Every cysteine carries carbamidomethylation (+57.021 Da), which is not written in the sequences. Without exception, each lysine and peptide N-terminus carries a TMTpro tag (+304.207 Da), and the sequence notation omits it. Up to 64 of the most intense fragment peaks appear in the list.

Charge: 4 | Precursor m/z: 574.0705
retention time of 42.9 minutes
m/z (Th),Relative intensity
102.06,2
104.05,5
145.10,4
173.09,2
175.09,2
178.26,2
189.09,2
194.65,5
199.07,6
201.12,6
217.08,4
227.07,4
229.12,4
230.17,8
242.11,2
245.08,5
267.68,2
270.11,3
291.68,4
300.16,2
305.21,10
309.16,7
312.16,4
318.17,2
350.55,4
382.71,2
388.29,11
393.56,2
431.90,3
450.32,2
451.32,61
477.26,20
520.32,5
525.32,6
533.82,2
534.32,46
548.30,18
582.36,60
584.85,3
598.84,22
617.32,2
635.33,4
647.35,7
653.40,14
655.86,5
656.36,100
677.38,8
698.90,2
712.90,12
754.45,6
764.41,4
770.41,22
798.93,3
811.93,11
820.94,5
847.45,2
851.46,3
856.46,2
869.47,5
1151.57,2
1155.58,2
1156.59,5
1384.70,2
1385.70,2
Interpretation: GDASKEDIDTAMK, very high
Chemical formula: C79[13C]21H168N18[15N]6O33S
Share of listed intensity explained: 84%
Bonds covered: 11 of 12
Protein match: Hydroxyacyl-coenzyme A dehydrogenase, mitochondrial (Hadh, Q61425)
Residues: 237-249
Organism: Mus musculus
Neutral mass: 2292.253 Da
Labelled peaks:
- b7++, 656.36
- y1, 451.32
- y2, 582.36
- b5++, 534.32
- b6++, 598.84
- b9++, 770.41
- b2, 477.26
- b3, 548.30
- y3, 653.40
- b8++, 712.90
- b10-H2O++, 811.93
- cleaved tag, 305.21
- internal KED, 677.38
- b7-H2O++, 647.35
- internal DT-H2O, 199.07
- y4, 754.45
- b5-H2O++, 525.32
- internal DI-CO, 201.12
- y5, 869.47
- internal ED, 245.08
- b10++, 820.94
- immonium M, 104.05
- internal DT, 217.08
- b4, 635.33
- internal ED-H2O, 227.07
- internal DI, 229.12
- y2++, 291.68
- internal SKED, 764.41
- internal TA-CO, 145.10
- y5-H2O, 851.46
- internal TA, 173.09
- immonium E, 102.06
- b11++, 856.46
- b4-H2O, 617.32
- b11-H2O++, 847.45
- internal DT-CO, 189.09

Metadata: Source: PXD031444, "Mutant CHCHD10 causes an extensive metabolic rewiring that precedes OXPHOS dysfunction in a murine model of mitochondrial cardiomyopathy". The sample is from Mus musculus. The sample: material: heart. Enzymatic digestion was performed using trypsin. Which instrument and fragmentation? Orbitrap Fusion Lumos and HCD.